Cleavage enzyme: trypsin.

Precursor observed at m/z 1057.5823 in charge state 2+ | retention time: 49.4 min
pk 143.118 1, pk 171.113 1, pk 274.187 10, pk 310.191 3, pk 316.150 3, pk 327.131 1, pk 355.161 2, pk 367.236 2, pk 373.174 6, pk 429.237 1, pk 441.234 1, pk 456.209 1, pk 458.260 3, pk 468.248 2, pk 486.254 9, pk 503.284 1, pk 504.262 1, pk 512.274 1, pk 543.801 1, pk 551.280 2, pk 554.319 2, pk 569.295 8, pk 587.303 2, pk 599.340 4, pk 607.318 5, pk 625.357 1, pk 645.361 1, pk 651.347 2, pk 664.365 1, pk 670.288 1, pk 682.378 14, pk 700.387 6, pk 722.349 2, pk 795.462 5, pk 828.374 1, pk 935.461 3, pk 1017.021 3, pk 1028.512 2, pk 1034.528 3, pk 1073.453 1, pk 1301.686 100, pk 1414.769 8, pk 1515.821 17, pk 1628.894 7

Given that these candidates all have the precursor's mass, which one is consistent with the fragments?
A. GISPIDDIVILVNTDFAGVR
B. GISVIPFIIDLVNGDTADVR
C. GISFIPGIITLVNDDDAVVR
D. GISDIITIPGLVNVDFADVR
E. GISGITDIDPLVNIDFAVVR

Answer: D, GISDIITIPGLVNVDFADVR.

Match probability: 99%
Ion assignments:
143.12: a2
171.11: b2
274.19: y2
316.15: int(ISD)
355.16: b4-H2O
367.24: int(PGLV)
373.17: b4
429.24: int(ISDI)
458.26: a5
468.25: b5-H2O
486.25: b5
599.34: b6
607.32: y5
651.35: y12++
682.38: b7-H2O
700.39: b7
722.35: y6
795.46: b8-H2O
935.46: y8
1034.53: y9
1301.69: y12
1414.77: y13
1515.82: y14
1628.89: y15